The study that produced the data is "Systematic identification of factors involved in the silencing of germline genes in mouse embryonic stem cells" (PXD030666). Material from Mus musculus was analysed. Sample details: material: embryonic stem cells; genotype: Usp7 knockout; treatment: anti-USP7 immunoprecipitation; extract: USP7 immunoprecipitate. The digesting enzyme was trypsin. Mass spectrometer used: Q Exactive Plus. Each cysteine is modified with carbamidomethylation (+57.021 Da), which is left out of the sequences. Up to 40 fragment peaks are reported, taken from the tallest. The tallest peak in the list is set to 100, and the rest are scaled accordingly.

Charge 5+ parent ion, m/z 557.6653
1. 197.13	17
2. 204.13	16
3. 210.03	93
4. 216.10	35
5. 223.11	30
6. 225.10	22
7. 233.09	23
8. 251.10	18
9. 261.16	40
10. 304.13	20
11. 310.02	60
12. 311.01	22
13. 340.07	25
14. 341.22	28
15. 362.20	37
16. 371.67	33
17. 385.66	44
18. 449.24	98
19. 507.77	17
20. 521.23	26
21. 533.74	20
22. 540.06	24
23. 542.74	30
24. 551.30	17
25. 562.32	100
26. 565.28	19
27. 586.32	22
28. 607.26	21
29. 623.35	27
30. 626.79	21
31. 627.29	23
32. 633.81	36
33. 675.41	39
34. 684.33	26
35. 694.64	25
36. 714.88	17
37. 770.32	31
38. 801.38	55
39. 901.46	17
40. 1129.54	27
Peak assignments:
204.13	y2
261.16	y3
362.20	y4
449.24	y5
562.32	y6
675.41	y7
507.77	y10++
1129.54	y11
565.28	y11++
633.81	y12++
684.33	y13++
801.38	y15++
251.10	b2
770.32	b7
385.66	b7++
542.74	b10++
233.09	b2-H2O
304.13	b3-H2O
533.74	b10-H2O++
626.79	b12-H2O++
627.29	b12-NH3++
223.11	a2
216.10	int TN
225.10	int HS
Putative peptide: YSAHSSHVTNVSFTHN[+0.9840]DSHLISTGGK - 0.95
Chemical formula: C119H178N36O42
Calculated mass: 2783.2899 Da
Matched intensity: 63%
Cleavages seen: 14 of 25
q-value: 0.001
From protein: Echinoderm microtubule-associated protein-like 4 (Eml4, Q3UMY5)